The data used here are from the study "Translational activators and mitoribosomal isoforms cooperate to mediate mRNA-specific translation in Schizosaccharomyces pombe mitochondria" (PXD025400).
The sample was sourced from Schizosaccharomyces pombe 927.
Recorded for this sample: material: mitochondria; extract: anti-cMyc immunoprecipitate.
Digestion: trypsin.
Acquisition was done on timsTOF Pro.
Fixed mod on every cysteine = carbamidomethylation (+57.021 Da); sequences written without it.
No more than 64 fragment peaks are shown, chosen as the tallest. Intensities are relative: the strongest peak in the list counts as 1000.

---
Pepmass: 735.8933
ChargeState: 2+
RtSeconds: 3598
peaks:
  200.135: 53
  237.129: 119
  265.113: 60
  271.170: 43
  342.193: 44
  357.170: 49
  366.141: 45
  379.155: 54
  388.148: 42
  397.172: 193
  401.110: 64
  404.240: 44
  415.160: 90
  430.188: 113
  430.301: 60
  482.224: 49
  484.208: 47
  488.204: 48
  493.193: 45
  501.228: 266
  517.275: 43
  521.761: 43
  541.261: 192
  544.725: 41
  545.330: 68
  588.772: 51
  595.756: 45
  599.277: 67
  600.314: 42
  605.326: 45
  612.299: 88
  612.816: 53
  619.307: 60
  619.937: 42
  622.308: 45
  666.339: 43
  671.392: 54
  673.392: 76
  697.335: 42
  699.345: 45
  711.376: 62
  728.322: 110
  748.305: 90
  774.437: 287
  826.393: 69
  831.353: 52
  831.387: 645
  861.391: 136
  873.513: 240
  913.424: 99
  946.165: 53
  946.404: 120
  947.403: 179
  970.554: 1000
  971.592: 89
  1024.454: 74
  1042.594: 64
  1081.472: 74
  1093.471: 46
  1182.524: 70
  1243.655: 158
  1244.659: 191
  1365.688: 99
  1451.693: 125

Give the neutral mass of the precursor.
Evaluating 2 × (m/z − 1.00728) gives 1469.772 Da.

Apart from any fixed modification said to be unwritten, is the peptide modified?
No, none to report.

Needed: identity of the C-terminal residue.
The residue is lysine (K).

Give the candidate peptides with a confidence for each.
NISDAPVTQDVAIK (prob. 99%)

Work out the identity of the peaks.
430.19 -> b4; 430.30 -> y4; 484.21 -> b5-17; 501.23 -> b5; 541.26 -> internal PVTQD; 545.33 -> y5; 673.39 -> y6; 774.44 -> y7; 873.51 -> y8; 970.55 -> y9; 1024.45 -> b10-17; 1243.66 -> y12; 1244.66 -> y12 isotope

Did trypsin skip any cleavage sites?
Count: 0.